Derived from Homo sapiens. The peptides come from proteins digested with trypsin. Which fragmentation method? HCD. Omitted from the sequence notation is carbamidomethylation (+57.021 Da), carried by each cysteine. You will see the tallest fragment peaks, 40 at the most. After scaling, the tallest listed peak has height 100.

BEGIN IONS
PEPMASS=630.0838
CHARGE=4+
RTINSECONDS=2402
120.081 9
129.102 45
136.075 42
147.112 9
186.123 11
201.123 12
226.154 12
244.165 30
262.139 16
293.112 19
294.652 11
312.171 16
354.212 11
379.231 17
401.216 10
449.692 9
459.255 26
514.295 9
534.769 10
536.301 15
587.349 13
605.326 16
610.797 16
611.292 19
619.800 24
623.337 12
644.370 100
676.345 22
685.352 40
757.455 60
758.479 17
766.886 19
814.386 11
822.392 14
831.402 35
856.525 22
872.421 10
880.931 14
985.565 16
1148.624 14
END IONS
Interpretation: KRNHSPSFNSTIYEVIGKSQPK (0.99)
PTMs: none
Molecular formula: C111H177N33O34
Calculated mass: 2516.3136 Da
Precursor error: -3.0 ppm
Explained intensity: 86%
Backbone bonds with an ion: 12 of 21
Residues the ladder does not order: K1-H4, P6-N9, S10-I12, S19-Q20
Fragment matches: Imm-F 120.08 | y1-H2O 129.10 | Imm-Y 136.08 | y1 147.11 | internal GK 186.12 | y2-H2O 226.15 | y2 244.17 | internal YE 293.11 | b5++ 312.17 | y3-H2O 354.21 | y7++ 379.23 | internal GKSQ 401.22 | y4 459.26 | b9++ 534.77 | b4 536.30 | y5 587.35 | b5-H2O 605.33 | b11-H2O++ 619.80 | b5 623.34 | y6 644.37 | b12-H2O++ 676.35 | b12++ 685.35 | y7 757.46 | b13++ 766.89 | b14-H2O++ 822.39 | b14++ 831.40 | y8 856.53 | b15-NH3++ 872.42 | b15++ 880.93 | y9 985.57 | y10 1148.62